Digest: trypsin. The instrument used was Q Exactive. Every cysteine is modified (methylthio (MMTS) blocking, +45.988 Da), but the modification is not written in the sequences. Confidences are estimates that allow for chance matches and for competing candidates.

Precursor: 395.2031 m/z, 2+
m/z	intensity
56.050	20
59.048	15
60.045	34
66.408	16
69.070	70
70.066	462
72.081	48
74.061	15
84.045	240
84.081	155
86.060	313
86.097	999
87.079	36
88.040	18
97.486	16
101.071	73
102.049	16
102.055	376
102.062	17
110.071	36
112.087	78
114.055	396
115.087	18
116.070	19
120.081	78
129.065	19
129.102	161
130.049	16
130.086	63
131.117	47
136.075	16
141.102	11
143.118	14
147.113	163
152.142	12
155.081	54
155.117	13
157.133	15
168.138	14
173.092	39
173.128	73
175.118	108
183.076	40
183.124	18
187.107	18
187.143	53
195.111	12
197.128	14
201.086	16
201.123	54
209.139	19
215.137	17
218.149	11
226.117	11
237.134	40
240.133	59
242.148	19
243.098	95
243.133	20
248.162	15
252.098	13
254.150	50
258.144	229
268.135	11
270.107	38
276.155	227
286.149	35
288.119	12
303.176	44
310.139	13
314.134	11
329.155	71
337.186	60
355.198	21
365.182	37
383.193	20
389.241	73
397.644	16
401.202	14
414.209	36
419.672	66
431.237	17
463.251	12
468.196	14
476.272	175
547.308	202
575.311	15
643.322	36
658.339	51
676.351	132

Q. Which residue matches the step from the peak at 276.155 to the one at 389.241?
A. Gap: 113.086 | Match: leucine or isoleucine (L/I) | Residue mass: 113.084

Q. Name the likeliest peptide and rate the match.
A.
- [Acetyl]-AEASIEK, 99%

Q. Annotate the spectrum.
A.
mz,ion
86.097,imm. L/I
114.055,b1
102.055,imm. E
86.060,a1
84.045,imm. E-H2O
258.144,y2-H2O
276.155,y2
547.308,y5
476.272,y4
147.113,y1
129.102,y1-H2O
84.081,imm. K-NH3
676.351,y6
243.098,b2
173.128,SI-CO internal
389.241,y3
130.086,y1-NH3
201.123,SI internal
658.339,y6-H2O
183.076,EA-H2O internal
173.092,EA-CO internal
270.107,EAS-H2O internal
60.045,imm. S
243.133,IE internal
215.137,IE-CO internal
201.086,EA internal
401.202,EASI internal
288.119,EAS internal
314.134,b3

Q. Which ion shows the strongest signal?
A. The ion at m/z 86.097 is imm. L/I, corresponding to the immonium ion of leucine or isoleucine.